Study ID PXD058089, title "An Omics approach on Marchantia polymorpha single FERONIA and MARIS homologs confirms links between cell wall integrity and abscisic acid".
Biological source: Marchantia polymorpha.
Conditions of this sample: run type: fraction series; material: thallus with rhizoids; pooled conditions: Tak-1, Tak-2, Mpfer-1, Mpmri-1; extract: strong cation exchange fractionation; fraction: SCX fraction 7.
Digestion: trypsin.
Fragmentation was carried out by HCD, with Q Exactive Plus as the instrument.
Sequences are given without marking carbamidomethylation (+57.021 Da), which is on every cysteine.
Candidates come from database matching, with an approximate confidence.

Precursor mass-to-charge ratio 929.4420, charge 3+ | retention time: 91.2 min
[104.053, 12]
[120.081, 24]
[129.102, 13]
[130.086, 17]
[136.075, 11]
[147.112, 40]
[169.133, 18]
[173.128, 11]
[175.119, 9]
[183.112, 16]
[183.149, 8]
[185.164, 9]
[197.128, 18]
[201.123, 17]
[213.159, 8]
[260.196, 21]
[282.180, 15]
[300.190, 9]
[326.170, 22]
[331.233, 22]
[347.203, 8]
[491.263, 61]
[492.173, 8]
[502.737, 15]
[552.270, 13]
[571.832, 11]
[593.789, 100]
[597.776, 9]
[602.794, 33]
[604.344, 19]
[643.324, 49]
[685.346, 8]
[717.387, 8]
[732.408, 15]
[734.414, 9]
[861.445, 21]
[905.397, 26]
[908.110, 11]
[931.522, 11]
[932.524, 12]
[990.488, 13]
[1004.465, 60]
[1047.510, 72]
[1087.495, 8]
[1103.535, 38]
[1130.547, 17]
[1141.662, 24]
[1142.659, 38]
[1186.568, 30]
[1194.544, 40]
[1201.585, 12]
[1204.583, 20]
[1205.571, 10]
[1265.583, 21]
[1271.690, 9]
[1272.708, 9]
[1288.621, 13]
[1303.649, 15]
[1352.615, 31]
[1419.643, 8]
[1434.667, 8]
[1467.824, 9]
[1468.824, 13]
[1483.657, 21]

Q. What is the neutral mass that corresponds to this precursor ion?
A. Evaluating 3 × (m/z − 1.00728) gives 2785.304 Da.

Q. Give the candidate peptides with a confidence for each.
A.
1) DGFGDGKDLVVTVMSAM[Oxidation]GEEQICALK (99%)

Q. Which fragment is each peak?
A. 147.112 (y1+ +K); 260.196 (y2+ +L); 331.233 (y3+ +A); 491.263 (y4+ +C); 604.344 (y5+ +I); 732.408 (y6+ +Q); 861.445 (y7+ +E); 990.488 (y8+ +E); 1047.510 (y9+ +G); 1194.544 (y10+ +M[Oxidation]); 597.776 (y10++); 1265.583 (y11+ +A); 1352.615 (y12+ +S); 1483.657 (y13+ +M); 492.173 (b5+); 905.397 (b9+); 1004.465 (b10+ +V); 502.737 (b10++); 1103.535 (b11+ +V); 552.270 (b11++); 1204.583 (b12+ +T); 602.794 (b12++); 1303.649 (b13+ +V); 129.102 (y1-H2O+); 130.086 (y1-NH3+); 1130.547 (y10-CH4SO+); 1201.585 (y11-CH4SO+); 1288.621 (y12-CH4SO+); 1186.568 (b12-H2O+); 593.789 (b12-H2O++); 643.324 (b13-H2O++); 908.110 (precursor-CH4SO+++); 173.128 (VT-CO internal); 183.112 (VT-H2O internal); 185.164 (LV-CO internal); 201.123 (VT internal); 213.159 (LV internal); 282.180 (VVT-H2O internal); 300.190 (VVT internal); 104.053 (immonium M); 120.081 (immonium F)

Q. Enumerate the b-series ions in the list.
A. b5, b9, b10, b11, b12 and b13.

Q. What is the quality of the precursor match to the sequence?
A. The deviation from the calculated m/z of 929.4397 is +2.5 ppm.